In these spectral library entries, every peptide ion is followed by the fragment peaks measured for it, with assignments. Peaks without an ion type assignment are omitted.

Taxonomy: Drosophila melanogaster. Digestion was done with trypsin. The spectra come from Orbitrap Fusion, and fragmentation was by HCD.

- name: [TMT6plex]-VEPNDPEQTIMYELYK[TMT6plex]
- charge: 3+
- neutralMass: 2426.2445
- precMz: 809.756
136.076   0.069 immonium Y, 199.108   0.038 internal EP-CO, 212.103   0.132 internal PN, 213.087   0.035 internal DP, 227.103   0.104 internal EP, 230.170   0.176 whole tag, 267.116   0.081 internal MY-CO, 293.113   0.064 internal YE, 295.111   0.040 internal MY, 301.244   0.033 a1,
327.130   0.034 internal PND, 329.238   0.080 b1, 355.161   0.113 internal PEQ, 376.275   0.373 y1, 424.153   0.036 internal MYE, 458.281   0.291 b2, 539.339   0.496 y2, 652.423   0.262 y3, 669.377   0.123 b4, 763.456   0.033 y4-H2O,
766.394   0.036 b5-H2O, 767.373   0.039 b5-NH3, 781.466   0.184 y4, 784.404   1.000 b5, 944.529   0.173 y5, 982.505   0.040 a7, 1010.499   0.242 b7, 1075.570   0.134 y6, 1138.558   0.045 b8, 1221.595   0.089 b9-H2O,
1239.605   0.039 b9
//
Match confidence: 0.99

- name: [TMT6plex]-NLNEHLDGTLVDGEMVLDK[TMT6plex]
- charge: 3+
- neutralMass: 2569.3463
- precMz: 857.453
230.170   1.000 whole tag, 376.275   0.979 y1, 419.224   0.399 b5 2+, 475.766   0.131 b6 2+, 491.302   0.203 y2, 533.279   0.269 b7 2+, 561.790   0.146 b8 2+, 571.339   0.154 b3, 603.309   0.444 b9-H2O 2+, 604.386   0.277 y3,
612.314   0.148 b9 2+, 672.387   0.098 a4, 700.382   0.450 b4, 703.455   0.131 y4, 834.496   0.105 y5, 837.440   0.140 b5, 1020.561   0.117 y7, 1135.583   0.119 y8
//
Match confidence: 0.98